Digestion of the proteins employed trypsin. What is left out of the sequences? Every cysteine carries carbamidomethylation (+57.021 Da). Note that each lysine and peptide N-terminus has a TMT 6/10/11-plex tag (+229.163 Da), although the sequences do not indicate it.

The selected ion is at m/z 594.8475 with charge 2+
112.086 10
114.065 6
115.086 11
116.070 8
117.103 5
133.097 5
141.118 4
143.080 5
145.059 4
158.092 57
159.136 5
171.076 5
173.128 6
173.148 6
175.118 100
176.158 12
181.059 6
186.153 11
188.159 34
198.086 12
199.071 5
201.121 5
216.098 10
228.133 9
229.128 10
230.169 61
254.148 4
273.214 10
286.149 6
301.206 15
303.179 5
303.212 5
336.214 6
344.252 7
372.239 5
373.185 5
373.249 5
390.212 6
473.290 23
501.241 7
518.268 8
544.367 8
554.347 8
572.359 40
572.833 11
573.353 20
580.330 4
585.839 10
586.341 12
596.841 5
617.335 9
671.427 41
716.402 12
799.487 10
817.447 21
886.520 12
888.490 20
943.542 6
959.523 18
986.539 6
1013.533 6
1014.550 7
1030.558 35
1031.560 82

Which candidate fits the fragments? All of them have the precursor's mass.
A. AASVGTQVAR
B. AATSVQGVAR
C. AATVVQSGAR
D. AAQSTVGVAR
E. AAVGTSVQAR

C, namely AATVVQSGAR. Matching the b and y ions to the spectrum gives 8 for A, 8 for B, 16 for C, 6 for D and 8 for E.

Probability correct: 99%
Fragment ions: y1+ at 175.118; intact tag at 230.169; y1-NH3+ at 158.092; b5+ at 671.427; b4+ at 572.359; b3+ at 473.290; y8+ at 817.447; y9+ at 888.490; b1+ at 301.206; b7+ at 886.520; int. QS-H2O at 198.086; precursor-NH3++ at 586.341; y7+ at 716.402; y2-NH3+ at 229.128; b6+ at 799.487; R-NH3 immonium at 112.086; int. QS at 216.098; a1+ at 273.214; precursor-H2O++ at 585.839; y6+ at 617.335; int. VQ at 228.133; a4+ at 544.367; b4-H2O+ at 554.347; y5+ at 518.268; y5-NH3+ at 501.241; a2+ at 344.252; int. TV-CO at 173.128; y3-NH3+ at 286.149; y4+ at 390.212; b8+ at 943.542; y3+ at 303.179; b2+ at 372.239; y4-NH3+ at 373.185; int. TV at 201.121; int. SG at 145.059